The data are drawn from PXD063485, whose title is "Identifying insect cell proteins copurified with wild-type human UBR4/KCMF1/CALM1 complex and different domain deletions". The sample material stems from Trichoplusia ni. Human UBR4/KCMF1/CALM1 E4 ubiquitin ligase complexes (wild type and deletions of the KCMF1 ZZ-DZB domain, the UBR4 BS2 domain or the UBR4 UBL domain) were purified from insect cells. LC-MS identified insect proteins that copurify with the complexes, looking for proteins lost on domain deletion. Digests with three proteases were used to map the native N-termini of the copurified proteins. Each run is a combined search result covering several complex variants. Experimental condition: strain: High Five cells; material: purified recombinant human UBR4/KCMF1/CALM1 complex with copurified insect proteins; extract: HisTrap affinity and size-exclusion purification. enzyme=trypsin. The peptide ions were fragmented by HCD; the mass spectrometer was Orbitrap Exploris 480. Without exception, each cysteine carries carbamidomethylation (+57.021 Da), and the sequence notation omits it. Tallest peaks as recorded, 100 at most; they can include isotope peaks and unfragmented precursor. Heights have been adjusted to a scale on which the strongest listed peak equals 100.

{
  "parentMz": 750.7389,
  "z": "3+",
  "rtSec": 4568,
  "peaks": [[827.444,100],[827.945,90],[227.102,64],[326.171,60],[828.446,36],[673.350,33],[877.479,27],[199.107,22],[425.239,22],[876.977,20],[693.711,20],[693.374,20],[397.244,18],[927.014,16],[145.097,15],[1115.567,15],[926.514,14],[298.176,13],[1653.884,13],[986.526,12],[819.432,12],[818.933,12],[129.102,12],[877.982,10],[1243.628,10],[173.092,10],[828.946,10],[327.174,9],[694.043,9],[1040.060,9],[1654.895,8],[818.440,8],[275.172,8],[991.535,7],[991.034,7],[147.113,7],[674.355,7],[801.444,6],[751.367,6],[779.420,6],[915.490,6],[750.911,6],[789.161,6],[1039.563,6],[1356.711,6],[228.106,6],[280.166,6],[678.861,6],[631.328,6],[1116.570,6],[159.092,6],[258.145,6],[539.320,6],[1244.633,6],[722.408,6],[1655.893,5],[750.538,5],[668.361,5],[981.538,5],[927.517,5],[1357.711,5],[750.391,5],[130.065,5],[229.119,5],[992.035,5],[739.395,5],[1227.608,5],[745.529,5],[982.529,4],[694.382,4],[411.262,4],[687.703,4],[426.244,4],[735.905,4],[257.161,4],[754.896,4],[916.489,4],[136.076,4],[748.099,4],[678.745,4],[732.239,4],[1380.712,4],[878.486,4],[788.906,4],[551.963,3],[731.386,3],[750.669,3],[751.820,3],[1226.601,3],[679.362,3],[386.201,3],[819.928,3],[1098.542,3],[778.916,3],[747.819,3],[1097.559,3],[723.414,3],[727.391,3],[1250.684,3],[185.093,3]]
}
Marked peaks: 147.11 y1 +K, 275.17 y2 +Q, 673.35 y6, 801.44 y7 +K, 915.49 y8 +N, 986.53 y9 +A, 1115.57 y10 +E, 1243.63 y11 +Q, 1356.71 y12 +L, 678.86 y12 2+, 778.92 y14 2+ +SL, 1653.88 y15 +P, 827.44 y15 2+, 876.98 y16 2+ +V, 926.51 y17 2+ +V, 991.03 y18 2+ +E, 1039.56 y19 2+ +P, 693.37 y19 3+, 173.09 b2 +AT, 129.10 y1-H2O, 257.16 y2-H2O, 258.15 y2-NH3, 386.20 y3-H2O, 1097.56 y10-H2O, 1098.54 y10-NH3, 1226.60 y11-NH3, 818.44 y15-H2O 2+, 818.93 y15-NH3 2+, 982.53 y18-NH3 2+, 145.10 a2, 185.09 int PS, 199.11 int TP, 227.10 int PE, 229.12 int EV, 280.17 int PSL-H2O, 298.18 int PSL, 326.17 int PEV, 397.24 int VPSL, 411.26 int PSLL, 425.24 int PEVV, 539.32 int PSLLQ, 668.36 int PSLLQE, 228.11 int PE 13C, 327.17 int PEV 13C, 426.24 int PEVV 13C, 674.36 y6 13C, 679.36 y12 2+ 13C, 693.71 y19 3+ 13C, 694.04 y19 3+ 13C2, 694.38 y19 3+ 13C3, 819.43 y15-NH3 2+ 13C, 819.93 y15-NH3 2+ 13C2, 827.95 y15 2+ 13C, 828.45 y15 2+ 13C2, 828.95 y15 2+ 13C3, 877.48 y16 2+ 13C, 877.98 y16 2+ 13C2, 878.49 y16 2+ 13C3, 916.49 y8 13C, 927.01 y17 2+ 13C, 927.52 y17 2+ 13C2, 991.54 y18 2+ 13C, 992.04 y18 2+ 13C2, 1040.06 y19 2+ 13C, 1116.57 y10 13C, 1227.61 y11-NH3 13C, 1244.63 y11 13C, 1357.71 y12 13C, 1654.90 y15 13C, 1655.89 y15 13C2
Peptide: ATPEVVPSLLQEANKPATEQK
Confidence: 0.99
Also possible: none
Molecular formula: C98H164N26O34
Calculated monoisotopic mass: 2249.1903 Da
Mass error: +2.0 ppm
Bond coverage: 15 of 20
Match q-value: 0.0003
Protein match: RE1-silencing transcription factor-like isoform X4 (LOC113493546, A0A7E5VGK3)
Taxon: Trichoplusia ni
Measured neutral mass: 2249.195 Da
Order not fixed by the main ion series: A1-T2, S8-L9, P16-E19